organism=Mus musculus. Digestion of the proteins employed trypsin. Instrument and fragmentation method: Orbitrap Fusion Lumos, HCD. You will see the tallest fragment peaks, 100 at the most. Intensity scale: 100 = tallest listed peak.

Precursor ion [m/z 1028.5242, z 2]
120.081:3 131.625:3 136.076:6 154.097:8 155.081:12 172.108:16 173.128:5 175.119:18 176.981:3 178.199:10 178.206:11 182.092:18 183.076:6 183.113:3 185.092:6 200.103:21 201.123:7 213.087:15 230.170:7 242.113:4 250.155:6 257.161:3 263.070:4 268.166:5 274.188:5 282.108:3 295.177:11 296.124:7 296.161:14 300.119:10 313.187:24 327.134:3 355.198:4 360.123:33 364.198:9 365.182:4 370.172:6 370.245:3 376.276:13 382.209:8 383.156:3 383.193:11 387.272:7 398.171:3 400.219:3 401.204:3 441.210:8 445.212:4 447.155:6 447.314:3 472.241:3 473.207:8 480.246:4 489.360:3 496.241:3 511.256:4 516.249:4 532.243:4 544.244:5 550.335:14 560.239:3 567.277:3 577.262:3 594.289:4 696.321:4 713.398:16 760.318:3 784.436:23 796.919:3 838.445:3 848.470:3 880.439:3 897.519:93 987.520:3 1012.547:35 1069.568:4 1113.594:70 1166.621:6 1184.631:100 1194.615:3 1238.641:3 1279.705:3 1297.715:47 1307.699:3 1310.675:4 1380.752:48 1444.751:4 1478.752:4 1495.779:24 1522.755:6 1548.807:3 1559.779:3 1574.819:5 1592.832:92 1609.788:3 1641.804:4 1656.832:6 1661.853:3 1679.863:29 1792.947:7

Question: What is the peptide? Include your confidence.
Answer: {"QALSPDM[Oxidation]LATDLAYYLVR": "99%"}

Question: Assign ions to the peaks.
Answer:
175.12	y1
274.19	y2
387.27	y3
550.34	y4
713.40	y5
784.44	y6
897.52	y7
1012.55	y8
1113.59	y9
1184.63	y10
1297.72	y11
1444.75	y12
1559.78	y13
1656.83	y14
200.10	b2
313.19	b3
400.22	b4
257.16	y2-NH3
370.25	y3-NH3
1166.62	y10-H2O
1279.71	y11-H2O
1380.75	y12-CH4SO
1495.78	y13-CH4SO
1592.83	y14-CH4SO
1679.86	y15-CH4SO
1792.95	y16-CH4SO
182.09	b2-H2O
183.08	b2-NH3
295.18	b3-H2O
296.16	b3-NH3
382.21	b4-H2O
383.19	b4-NH3
480.25	b5-NH3
594.29	b6-H2O
172.11	a2
173.13	int LS-CO
183.11	int LS-H2O
185.09	int SP
201.12	int LS
213.09	int PD
263.07	int DM[Oxidation]
282.11	int SPD-H2O
300.12	int SPD
327.13	int YY
360.12	int PDM[Oxidation]
398.17	int AYY
401.20	int LATD
447.16	int SPDM[Oxidation]
473.21	int PDM[Oxidation]L
511.26	int LAYY
544.24	int PDM[Oxidation]LA
136.08	Y immonium

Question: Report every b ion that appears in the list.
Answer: b2, b3 and b4.